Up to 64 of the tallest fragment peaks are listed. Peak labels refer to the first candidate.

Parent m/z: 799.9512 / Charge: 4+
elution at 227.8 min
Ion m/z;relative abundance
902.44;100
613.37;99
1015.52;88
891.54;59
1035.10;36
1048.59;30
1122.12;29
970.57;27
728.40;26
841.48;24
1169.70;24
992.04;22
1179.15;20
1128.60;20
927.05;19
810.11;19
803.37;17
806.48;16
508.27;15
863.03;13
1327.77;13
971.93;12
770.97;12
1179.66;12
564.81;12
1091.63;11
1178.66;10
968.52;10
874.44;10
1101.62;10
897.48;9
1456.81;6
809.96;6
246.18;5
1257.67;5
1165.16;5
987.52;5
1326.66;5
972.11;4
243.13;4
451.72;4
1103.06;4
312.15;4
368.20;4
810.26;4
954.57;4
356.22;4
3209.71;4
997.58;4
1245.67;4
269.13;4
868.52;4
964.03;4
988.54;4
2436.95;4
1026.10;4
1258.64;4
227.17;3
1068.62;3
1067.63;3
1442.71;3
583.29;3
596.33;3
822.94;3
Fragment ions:
246.18 y2
613.37 y6
728.40 y7
841.48 y8
954.57 y9
1101.62 y10
770.97 y14++
806.48 y15++
863.03 y16++
891.54 y17++
927.05 y18++
970.57 y19++
1035.10 y20++
1091.63 y21++
312.15 b3
583.29 b5
803.37 b7
902.44 b8
451.72 b8++
1015.52 b9
508.27 b9++
1128.60 b10
564.81 b10++
992.04 b19++
1048.59 b20++
1122.12 b21++
1178.66 b22++
1026.10 y20-H2O++
874.44 a8
227.17 int. LL
243.13 int. LE
269.13 int. PNG
356.22 int. LLE
368.20 int. PNGV
Match: (-17.03)-QISRDYGVLLESAGIALRGLFIIDPNGVVK [secure, 99%]
Chemical formula: C146H238N38O42 | Mass error: +3.2 ppm | Share of listed intensity explained: 78% | Cleavages seen: 19 of 29 | Protein's organism: Mus musculus | Measured neutral mass: 3195.776 Da

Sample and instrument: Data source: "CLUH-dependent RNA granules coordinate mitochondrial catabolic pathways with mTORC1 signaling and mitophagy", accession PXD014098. The sample was obtained from Mus musculus. Proteins extracted in 4% SDS, acetone precipitated, reduced/alkylated, LysC/trypsin digested, SDB-RPS StageTip desalted; Easy nLC 1000 with 50 cm C18 column, 240 min gradient, Q Exactive Plus DDA top10 HCD; MaxQuant LFQ. Experimental condition: material: primary hepatocytes; genotype: liver-specific Cluh knockout. Digestion: trypsin. Spectra were acquired by HCD fragmentation.